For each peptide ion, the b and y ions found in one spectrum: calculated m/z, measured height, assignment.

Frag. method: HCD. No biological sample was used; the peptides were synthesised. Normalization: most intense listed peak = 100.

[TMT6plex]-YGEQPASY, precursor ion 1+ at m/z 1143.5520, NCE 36
579.298 100 (b3); 707.356 57 (b4); 393.234 28 (b1); 450.255 25 (b2); 804.409 8 (b5)
875.446 7 (b6); 437.203 6 (y4); 269.113 5 (y2); 962.478 3 (b7); 182.081 2 (y1)
340.150 1 (y3)

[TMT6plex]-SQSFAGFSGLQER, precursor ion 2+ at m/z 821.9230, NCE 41
175.119 100 (y1); 317.202 59 (b1); 807.420 57 (b6); 532.293 54 (b3); 445.261 46 (b2)
679.361 45 (b4); 750.398 36 (b5); 1098.542 17 (b9); 893.448 15 (y8); 602.326 14 (y5)
954.488 14 (b7); 964.485 14 (y9); 304.162 12 (y2); 689.358 12 (y6); 1198.585 11 (y11)
1041.520 10 (b8); 432.220 9 (y3); 1111.553 9 (y10); 836.426 6 (y7); 545.304 5 (y4)
1326.644 4 (y12); 1211.626 3 (b10)

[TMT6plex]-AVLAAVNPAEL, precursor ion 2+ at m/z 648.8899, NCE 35
655.434 100 (b5); 868.545 66 (b7); 754.502 51 (b6); 584.397 45 (b4); 513.360 21 (b3)
429.234 20 (y4); 400.276 15 (b2); 301.207 7 (b1); 261.145 4 (y2); 132.102 2 (y1)
332.182 2 (y3); 543.277 1 (y5)

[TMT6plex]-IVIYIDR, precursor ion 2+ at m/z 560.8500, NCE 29
175.119 100 (y1); 946.581 91 (b6); 778.446 39 (y6); 718.470 36 (b4); 555.407 34 (b3)
343.254 31 (b1); 442.323 20 (b2); 831.554 17 (b5); 679.377 15 (y5); 566.293 6 (y4)
290.146 1 (y2)

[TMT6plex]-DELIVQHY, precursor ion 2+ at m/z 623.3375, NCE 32
700.408 100 (b4); 927.535 78 (b6); 799.476 76 (b5); 319.140 55 (y2); 587.324 55 (b3)
474.240 15 (b2); 532.801 15 (b7++); 546.267 5 (y4); 345.197 4 (b1); 447.199 4 (y3)

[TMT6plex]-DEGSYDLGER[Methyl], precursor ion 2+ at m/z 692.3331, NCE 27
488.283 100 (y4); 896.383 78 (b6); 189.135 43 (y1); 345.197 20 (b1); 1195.532 18 (b9)
474.240 14 (b2); 910.427 9 (y8); 1039.469 8 (y9); 618.293 5 (b4); 1009.468 5 (b7)
1066.489 5 (b8); 781.357 4 (b5); 531.261 3 (b3); 375.199 2 (y3)

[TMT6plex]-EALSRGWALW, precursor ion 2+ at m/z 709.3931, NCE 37
359.213 100 (b1); 1059.573 78 (y9); 543.334 72 (b3); 205.097 68 (y1); 550.806 59 (b8++)
607.348 54 (b9++); 630.366 32 (b4); 318.181 31 (y2); 430.250 28 (b2); 515.288 27 (b7++)
988.536 23 (y8); 393.737 21 (b5++); 1100.605 20 (b8); 1029.568 19 (b7); 422.248 13 (b6++)
786.467 11 (b5); 875.452 11 (y7); 1213.689 10 (b9)

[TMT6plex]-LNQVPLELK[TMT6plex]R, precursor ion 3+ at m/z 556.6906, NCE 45
585.356 100 (b3); 457.297 73 (b2); 984.640 73 (y6); 175.119 65 (y1); 343.254 42 (b1)
684.424 35 (b4); 492.824 22 (y6++); 645.461 12 (y3); 323.234 11 (y3++); 887.588 9 (y5)
1083.709 8 (y7); 774.503 7 (y4); 1023.604 6 (b7); 542.358 5 (y7++); 663.409 5 (y9++)
894.561 5 (b6); 532.377 4 (y2); 444.297 2 (y5++); 1136.688 2 (b8); 1211.767 2 (y8)
1325.810 2 (y9); 266.692 1 (y2++); 606.387 1 (y8++); 781.477 1 (b5)

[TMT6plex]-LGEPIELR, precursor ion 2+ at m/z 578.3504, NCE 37
288.203 100 (y2); 529.318 75 (b3); 868.498 70 (b6); 627.382 50 (y5); 175.119 48 (y1)
739.455 31 (b5); 813.446 29 (y7); 343.254 20 (b1); 626.371 15 (b4); 981.582 13 (b7)
530.330 11 (y4); 400.276 10 (b2); 756.425 3 (y6); 417.246 2 (y3); 314.195 1 (y5++)

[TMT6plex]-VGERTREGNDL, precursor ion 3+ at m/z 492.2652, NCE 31
480.746 100 (y8++); 336.206 71 (b4++); 515.303 71 (b3); 132.102 43 (y1); 247.129 29 (y2)
614.833 29 (b9++); 804.385 29 (y7); 386.260 14 (b2); 573.779 14 (y10++)

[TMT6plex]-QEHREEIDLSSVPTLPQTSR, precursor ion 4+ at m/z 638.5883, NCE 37
633.817 100 (b8++); 588.310 99 (y5); 899.495 57 (y8); 777.391 39 (b11++); 733.875 21 (b10++)
690.359 20 (b9++); 294.659 18 (y5++); 422.881 17 (b8+++); 450.251 16 (y8++); 802.442 16 (y7)
701.394 13 (y6); 519.762 12 (b6++); 826.926 11 (b12++); 175.119 10 (y1); 487.271 7 (b2)
491.257 7 (y4); 576.304 7 (b7++); 363.199 6 (y3); 262.151 3 (y2); 351.201 3 (y6++)
358.229 3 (b1); 182.103 2 (y3++); 390.719 2 (b4++); 455.241 2 (b5++); 489.586 2 (b10+++)
499.785 2 (y9++)

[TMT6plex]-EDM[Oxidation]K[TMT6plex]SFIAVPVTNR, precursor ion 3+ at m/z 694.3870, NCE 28
474.240 100 (b2); 586.331 100 (y5); 175.119 67 (y1); 748.415 67 (b9++); 663.362 33 (b7++)
698.881 33 (b8++); 756.436 33 (y7)